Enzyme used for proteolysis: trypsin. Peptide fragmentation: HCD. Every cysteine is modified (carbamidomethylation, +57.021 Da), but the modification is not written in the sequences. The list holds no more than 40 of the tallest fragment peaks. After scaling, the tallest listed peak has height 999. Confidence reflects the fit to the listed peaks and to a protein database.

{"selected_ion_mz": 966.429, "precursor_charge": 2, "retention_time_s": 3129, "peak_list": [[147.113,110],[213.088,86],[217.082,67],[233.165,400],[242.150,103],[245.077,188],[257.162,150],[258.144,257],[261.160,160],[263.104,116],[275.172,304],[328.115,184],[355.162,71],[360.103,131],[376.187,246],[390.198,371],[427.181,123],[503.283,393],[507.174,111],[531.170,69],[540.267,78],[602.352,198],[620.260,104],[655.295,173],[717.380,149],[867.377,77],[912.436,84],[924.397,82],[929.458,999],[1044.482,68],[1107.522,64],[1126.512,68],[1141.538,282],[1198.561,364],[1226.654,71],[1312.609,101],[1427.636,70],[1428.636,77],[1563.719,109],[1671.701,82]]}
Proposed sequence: LFDEDNGPDPDDVLDQK - firm, 99%
Modifications: none
Chemical formula: C82H122N20O34
Matched intensity: 90%
Bonds covered: 14 of 16
Order not fixed by the main ion series: L1-F2, P10-D11
Labelled peaks: 147.113 [y1], 275.172 [y2], 390.198 [y3], 503.283 [y4], 602.352 [y5], 717.380 [y6], 929.458 [y8], 1044.482 [y9], 1141.538 [y10], 1198.561 [y11], 1312.609 [y12], 1427.636 [y13], 1671.701 [y15], 261.160 [b2], 376.187 [b3], 620.260 [b5], 257.162 [y2-H2O], 258.144 [y2-NH3], 912.436 [y8-NH3], 233.165 [a2], 213.088 [internal PD], 217.082 [internal DE-CO], 245.077 [internal DE], 263.104 [internal FD], 328.115 [internal DPD], 360.103 [internal DED], 427.181 [internal PDDV], 507.174 [internal FDED], 540.267 [internal PDDVL], 655.295 [internal PDDVLD], 1428.636 [y13 M+1]